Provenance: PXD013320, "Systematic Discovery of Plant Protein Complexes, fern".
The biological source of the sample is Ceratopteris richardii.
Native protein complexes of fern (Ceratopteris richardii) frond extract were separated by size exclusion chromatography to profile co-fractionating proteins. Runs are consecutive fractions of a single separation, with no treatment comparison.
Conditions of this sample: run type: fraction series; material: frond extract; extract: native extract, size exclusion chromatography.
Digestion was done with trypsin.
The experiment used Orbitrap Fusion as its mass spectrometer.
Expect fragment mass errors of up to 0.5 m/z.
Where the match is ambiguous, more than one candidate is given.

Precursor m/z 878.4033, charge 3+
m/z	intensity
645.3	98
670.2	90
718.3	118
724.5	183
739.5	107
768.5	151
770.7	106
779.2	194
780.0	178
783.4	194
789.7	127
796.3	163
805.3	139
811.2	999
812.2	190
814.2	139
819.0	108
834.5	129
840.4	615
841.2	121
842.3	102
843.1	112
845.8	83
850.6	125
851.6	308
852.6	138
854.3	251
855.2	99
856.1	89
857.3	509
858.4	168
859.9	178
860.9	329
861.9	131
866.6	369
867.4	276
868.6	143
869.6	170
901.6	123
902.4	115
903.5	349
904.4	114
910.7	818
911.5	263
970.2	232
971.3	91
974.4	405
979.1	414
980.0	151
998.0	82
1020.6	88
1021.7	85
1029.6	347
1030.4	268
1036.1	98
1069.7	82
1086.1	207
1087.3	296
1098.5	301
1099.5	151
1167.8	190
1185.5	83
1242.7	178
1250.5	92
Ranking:
  DSPYLTHPVFNMYHTEHEM(ox)LR	0.70
  DSPYLTHPVFNM(ox)YHTEHEMLR	0.25
Localization is not certain.
Protein match: Glycine cleavage system P protein (KP509_33G048300, A0A8T2QQG9)
Protein positions: 529-549
Precursor neutral mass: 2632.188 Da
Explained peaks (top candidate): y(14)++ = 910.7 | y(15)++ = 979.1 | y(16)++ = 1029.6 | y(17)++ = 1086.1 | y(18)++ = 1167.8 | y(19)+++ = 811.2 | y(20)+++ = 840.4 | b(7) = 814.2 | b(13)++ = 783.4